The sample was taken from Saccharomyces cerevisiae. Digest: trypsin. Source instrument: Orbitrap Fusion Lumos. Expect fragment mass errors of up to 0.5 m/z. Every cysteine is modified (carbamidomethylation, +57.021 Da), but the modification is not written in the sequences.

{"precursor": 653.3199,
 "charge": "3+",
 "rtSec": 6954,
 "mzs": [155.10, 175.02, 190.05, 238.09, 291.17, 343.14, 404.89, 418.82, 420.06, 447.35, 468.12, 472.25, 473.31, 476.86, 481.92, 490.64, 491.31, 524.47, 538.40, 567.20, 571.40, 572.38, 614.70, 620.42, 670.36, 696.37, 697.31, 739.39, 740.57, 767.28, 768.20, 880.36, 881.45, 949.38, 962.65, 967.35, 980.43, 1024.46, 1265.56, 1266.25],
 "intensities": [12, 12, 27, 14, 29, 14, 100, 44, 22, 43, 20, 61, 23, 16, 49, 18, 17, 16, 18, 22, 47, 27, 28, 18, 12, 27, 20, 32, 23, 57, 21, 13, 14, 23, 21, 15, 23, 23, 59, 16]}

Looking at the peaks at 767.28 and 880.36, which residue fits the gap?
The observed gap, 113.08, agrees with the residue mass of leucine or isoleucine (L/I), 113.08.

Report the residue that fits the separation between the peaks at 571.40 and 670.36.
Gap of 98.96 observed, consistent with residue mass 99.07 for valine (V).

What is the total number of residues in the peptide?
The peptide is 18 residues long.

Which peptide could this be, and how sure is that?
  RSLDVVS(ph)PGSLAEFEGSK, high

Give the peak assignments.
b4+ at 472.25, y7+ at 767.28, b5+ at 571.40, b8-H3PO4++ at 418.82, b9-H3PO4++ at 447.35, b7-H3PO4+ at 739.39, y3+ at 291.17, y6+ or b13++ at 696.37, b10-H3PO4+ at 980.43, y10+ at 1024.46, b4+ isotope at 473.31, y5+ at 567.20, y7+ isotope at 768.20, b8++ at 468.12, b10-H3PO4++ at 490.64, y9+ at 967.35, y8+ at 880.36, b6+ at 670.36

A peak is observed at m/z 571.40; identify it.
At m/z 571.40: b5+, corresponding to the first 5 residues (RSLDV), charge 1+.